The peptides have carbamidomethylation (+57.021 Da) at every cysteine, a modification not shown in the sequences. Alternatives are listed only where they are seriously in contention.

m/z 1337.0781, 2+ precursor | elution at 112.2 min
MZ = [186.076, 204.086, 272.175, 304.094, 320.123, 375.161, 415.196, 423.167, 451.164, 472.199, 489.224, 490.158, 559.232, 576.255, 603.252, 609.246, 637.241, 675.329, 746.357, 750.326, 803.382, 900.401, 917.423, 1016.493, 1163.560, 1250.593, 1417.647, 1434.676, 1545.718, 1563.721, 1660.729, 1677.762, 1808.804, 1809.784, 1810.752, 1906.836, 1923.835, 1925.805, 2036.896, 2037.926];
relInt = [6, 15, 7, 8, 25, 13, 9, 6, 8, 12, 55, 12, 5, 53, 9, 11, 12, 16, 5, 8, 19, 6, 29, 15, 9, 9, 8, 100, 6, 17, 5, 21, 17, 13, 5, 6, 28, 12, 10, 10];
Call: FDGMWIDMNEPSSFVNGAVSPGCR [0.99]
Modifications: only the fixed ones
Formula: C115H169N31O37S3
Precursor error: -1.5 ppm
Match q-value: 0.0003
Order not shown by the fragments: F1-G3, P11-S12, P21-R24
Identified fragments: 304.094: internal DGM, 320.123: b3+, 415.196: internal WID, 423.167: a4+, 451.164: b4+, 472.199: y4-NH3+, 489.224: y4+, 490.158: internal DMNE, 559.232: y5-NH3+, 576.255: y5+, 609.246: a5+, 637.241: b5+, 675.329: y6+, 746.357: y7+, 750.326: b6+, 803.382: y8+, 900.401: y9-NH3+, 917.423: y9+, 1016.493: y10+, 1163.560: y11+, 1250.593: y12+, 1417.647: y14-NH3+, 1434.676: y14+, 1545.718: y15-H2O+, 1563.721: y15+, 1660.729: y16-NH3+, 1677.762: y16+, 1808.804: y17+, 1923.835: y18+, 2036.896: y19+

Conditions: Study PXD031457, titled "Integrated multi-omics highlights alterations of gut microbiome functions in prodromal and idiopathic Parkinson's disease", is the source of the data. Experimental condition: organism: human gut metagenome; material: feces. The digestion used trypsin. Measurements were performed with Q Exactive HF as the instrument.